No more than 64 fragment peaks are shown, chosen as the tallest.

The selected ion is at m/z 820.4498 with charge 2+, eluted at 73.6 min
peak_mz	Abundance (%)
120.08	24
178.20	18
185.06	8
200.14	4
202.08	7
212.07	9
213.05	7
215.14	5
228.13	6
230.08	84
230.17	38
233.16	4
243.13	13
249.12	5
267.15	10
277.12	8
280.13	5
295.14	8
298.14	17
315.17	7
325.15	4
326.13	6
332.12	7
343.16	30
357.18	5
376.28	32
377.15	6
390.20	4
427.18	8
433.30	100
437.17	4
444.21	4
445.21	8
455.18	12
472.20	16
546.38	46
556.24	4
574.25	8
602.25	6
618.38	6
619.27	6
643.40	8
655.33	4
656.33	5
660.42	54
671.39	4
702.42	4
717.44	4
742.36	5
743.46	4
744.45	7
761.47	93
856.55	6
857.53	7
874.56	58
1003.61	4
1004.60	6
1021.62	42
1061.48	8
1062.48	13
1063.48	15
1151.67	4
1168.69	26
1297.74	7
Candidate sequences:
1. DNLEFFLTNLGK[+229.1629], 0.99
Modifications: a TMT 6/10/11-plex tag on K12 | Elemental formula: C73[13C]4H119N16[15N]O22 | Mass error: +1.8 ppm | Matched intensity: 83% | Bonds covered: 10 of 11 | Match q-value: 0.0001 | From protein: Fatty acid synthase (Fasn, P19096) | Organism: Mus musculus | Precursor neutral mass: 1638.885 Da | Order taken from the database: D1-N2
Labelled peaks: 433.30: y2 | 761.47: y5 | 230.08: b2 | 874.56: y6 | 660.42: y4 | 546.38: y3 | 1021.62: y7 | 230.17: whole tag | 376.28: y1 | 343.16: b3 | 1168.69: y8 | 120.08: imm. F | 472.20: b4 | 243.13: int LE | 455.18: b4-NH3 | 267.15: int FF-CO | 212.07: b2-H2O | 277.12: int EF | 295.14: int FF | 643.40: y4-NH3 | 213.05: b2-NH3 | 744.45: y5-NH3 | 202.08: a2 | 1297.74: y9 | 315.17: a3 | 857.53: y6-NH3 | 228.13: int NL | 326.13: b3-NH3 | 856.55: y6-H2O | 1004.60: y7-NH3 | 619.27: b5 | 602.25: b5-NH3 | 249.12: int EF-CO | 215.14: int LT | 357.18: int NLE | 390.20: int LEF | 325.15: b3-H2O | 1003.61: y7-H2O | 743.46: y5-H2O | 1151.67: y8-NH3 | 444.21: a4 | 200.14: int NL-CO

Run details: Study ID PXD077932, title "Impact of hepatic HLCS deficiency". The sample was taken from Mus musculus. Conditions of this sample: run type: fraction series; material: liver; genotype: Hlcs floxed; time: 24 h fasted; tmt mix: eGFP-injected control and iCre-injected Hlcs liver knockout; fraction: 7. Digestion enzyme: trypsin. The peptide ions were fragmented by HCD; the mass spectrometer was Orbitrap Fusion Lumos.